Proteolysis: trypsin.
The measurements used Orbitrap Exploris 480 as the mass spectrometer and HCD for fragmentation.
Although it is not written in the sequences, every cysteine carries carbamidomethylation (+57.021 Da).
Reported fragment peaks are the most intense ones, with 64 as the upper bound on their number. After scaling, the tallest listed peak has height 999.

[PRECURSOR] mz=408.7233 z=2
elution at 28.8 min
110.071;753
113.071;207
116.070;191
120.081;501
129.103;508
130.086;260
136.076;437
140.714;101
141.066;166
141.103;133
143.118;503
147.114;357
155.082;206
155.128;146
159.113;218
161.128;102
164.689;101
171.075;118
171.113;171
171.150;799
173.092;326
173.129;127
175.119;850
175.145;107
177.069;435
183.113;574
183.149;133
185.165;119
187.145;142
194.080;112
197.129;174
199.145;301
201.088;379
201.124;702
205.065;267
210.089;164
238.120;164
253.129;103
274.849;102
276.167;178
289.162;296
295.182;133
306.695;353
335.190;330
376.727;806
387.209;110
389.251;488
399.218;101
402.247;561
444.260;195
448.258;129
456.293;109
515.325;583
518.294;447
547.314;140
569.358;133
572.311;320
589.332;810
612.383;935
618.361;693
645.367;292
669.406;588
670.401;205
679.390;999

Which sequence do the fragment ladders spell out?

Precursor: m/z 408.7233; charge: 2+; neutral mass: 815.432 Da.

In the y series, reading runs from the C-terminus and begins at water plus a proton (19.018):
y1 175.119: +156.101 = R
y2 289.162: +114.043 = N
y3 402.247: +113.085 = L/I
y4 515.325: +113.078 = L/I
y5 612.383: +97.058 = P
y6 669.406: +57.023 = G
What remains between the final y ion and the whole peptide (MH+)? 147.03 = M(+15.99)

We match the spectrum to M(ox)GPLINR, calculated mass 815.432 Da. Caveat: nothing in these steps tells L from I.

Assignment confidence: secure
Fragment annotation:
141.066: b2-CH4SO
175.119: y1
177.069: a2
205.065: b2
238.120: b3-CH4SO
289.162: y2
306.695: y5^2
376.727: p-CH4SO^2
402.247: y3
515.325: y4
612.383: y5
669.406: y6